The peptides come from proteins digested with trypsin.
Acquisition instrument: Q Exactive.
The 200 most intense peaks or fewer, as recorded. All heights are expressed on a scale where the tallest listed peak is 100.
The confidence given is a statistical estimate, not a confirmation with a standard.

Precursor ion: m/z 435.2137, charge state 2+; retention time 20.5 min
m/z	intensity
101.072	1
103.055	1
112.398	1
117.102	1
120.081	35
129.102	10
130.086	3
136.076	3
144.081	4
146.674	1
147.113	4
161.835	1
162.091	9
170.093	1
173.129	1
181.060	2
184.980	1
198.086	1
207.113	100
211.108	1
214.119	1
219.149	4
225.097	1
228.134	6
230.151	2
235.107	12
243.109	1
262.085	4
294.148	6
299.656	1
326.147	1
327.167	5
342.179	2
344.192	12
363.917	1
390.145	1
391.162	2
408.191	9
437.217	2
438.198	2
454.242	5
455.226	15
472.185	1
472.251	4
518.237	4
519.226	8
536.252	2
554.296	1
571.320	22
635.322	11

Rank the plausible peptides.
{"SFVQNM(ox)K": 0.99}

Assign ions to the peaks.
y1 147.113; y2 294.148; y3 408.191; y4 536.252; y5 635.322; b2 235.107; y1-H2O 129.102; y1-NH3 130.086; y2-CH4SO 230.151; y3-CH4SO 344.192; y3-NH3 391.162; y4-CH4SO 472.251; y4-H2O 518.237; y4-NH3 519.226; y5-CH4SO 571.320; a2 207.113; VQ internal 228.134; QN internal 243.109; NM(ox) internal 262.085; VQN internal 342.179; QNM(ox) internal 390.145; immonium Q 101.072; immonium F 120.081